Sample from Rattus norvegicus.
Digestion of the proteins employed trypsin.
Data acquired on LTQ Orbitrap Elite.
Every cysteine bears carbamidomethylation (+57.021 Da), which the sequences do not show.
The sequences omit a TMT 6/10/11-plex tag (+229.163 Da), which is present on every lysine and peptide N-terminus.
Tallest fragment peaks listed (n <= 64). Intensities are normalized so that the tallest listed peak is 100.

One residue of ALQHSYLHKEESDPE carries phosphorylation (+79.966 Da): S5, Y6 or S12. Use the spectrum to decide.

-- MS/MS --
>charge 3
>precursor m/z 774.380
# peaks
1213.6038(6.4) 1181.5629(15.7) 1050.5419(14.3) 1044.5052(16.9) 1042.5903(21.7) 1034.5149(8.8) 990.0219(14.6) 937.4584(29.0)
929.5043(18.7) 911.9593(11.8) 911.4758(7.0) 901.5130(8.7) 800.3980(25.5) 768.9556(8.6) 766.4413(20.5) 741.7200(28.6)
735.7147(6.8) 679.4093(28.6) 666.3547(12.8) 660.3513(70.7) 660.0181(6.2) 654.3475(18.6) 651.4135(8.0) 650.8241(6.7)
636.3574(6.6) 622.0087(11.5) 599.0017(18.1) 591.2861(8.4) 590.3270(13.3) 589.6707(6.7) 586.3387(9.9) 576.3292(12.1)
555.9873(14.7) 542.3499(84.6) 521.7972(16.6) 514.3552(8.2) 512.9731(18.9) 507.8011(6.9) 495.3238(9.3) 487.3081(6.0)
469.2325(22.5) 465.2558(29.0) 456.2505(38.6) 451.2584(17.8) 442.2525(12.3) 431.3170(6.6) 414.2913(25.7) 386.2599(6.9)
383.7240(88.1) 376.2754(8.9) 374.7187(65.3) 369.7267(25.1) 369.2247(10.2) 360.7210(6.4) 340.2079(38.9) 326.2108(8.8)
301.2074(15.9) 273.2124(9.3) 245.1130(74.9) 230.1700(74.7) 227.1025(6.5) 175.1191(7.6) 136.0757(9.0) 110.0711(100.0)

For b6^2 at 465.2558, b6 at 929.5043 and b7 at 1042.5903, S12 gives a match and placement on Y6 gives none. b5^2 at 383.7240, b6^2 at 465.2558 and b7 at 1042.5903 will fit S12 but will not fit S5. With the modification at S12, the peptide reads ALQHSYLHKEES[Phospho]DPE.

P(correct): 99%
Matched peaks: y2 245.11 | b1 301.21 | b2 414.29 | b3 542.35 | b4 679.41 | b4^2 340.21 | b5 766.44 | b5^2 383.72 | b6 929.50 | b6^2 465.26 | b7 1042.59 | b7^2 521.80 | b8^2 590.33 | b9^2 768.96 | y2-H2O 227.10 | y7-H3PO4 1044.51 | y8-H3PO4 1181.56 | y8-H3PO4^2 591.29 | b5-H2O^2 374.72 | b6-H2O^2 456.25 | b13-H3PO4^2 990.02 | a1 273.21 | a3 514.36 | a4 651.41 | a6 901.51 | precursor-H3PO4^3 741.72 | internal KE 487.31 | internal HK 495.32 | imm H 110.07 | imm Y 136.08 | cleaved tag 230.17